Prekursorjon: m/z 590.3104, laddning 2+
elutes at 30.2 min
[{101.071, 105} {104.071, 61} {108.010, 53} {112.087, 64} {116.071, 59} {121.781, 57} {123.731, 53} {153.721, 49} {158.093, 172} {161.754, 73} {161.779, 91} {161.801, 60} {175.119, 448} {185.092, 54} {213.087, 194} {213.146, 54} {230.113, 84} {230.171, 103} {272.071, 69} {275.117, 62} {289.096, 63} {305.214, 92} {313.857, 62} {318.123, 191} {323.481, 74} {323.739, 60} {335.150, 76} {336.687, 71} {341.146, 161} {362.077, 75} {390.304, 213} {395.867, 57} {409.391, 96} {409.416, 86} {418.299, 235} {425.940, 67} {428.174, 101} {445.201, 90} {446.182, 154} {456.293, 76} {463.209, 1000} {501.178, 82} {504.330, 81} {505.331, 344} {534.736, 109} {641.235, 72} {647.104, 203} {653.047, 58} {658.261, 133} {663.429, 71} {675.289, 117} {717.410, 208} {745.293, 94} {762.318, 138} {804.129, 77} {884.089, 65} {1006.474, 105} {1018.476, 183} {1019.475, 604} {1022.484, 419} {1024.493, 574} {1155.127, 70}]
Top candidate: (+304.21)-LSPDQC(+57.02)R
Certainty: probable
Modifications: a TMTpro tag on the N-terminus and carbamidomethylation on C6
Elemental formula: C42[13C]7H83N13[15N]2O16S
Calculated mass: 1178.6038 Da
Intensity explained: 46%
Protein: Acylamino-acid-releasing enzyme (APEH, P13798)
Location: 307-313
Protein's organism: Homo sapiens
Measured neutral mass: 1178.606 Da
Order not fixed by the main ion series: P3-D4
Ions assigned: 175.119 y1, 335.150 y2, 463.209 y3, 675.289 y5, 762.318 y6, 418.299 b1, 505.331 b2, 717.410 b4, 158.093 y1-NH3, 318.123 y2-NH3, 445.201 y3-H2O, 446.182 y3-NH3, 658.261 y5-NH3, 745.293 y6-NH3, 390.304 a1, 341.146 PDQ internal, 501.178 PDQC(+57.02) internal, 101.071 Imm-Q, 112.087 Imm-R-NH3, 305.214 intact tag

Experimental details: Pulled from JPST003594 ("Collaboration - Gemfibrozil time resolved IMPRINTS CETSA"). Organism of origin: Homo sapiens. Recorded for this sample: strain: PC3; fraction: 5. Peptides were produced with trypsin as the protease. MS/MS on Q Exactive, fragmentation by HCD.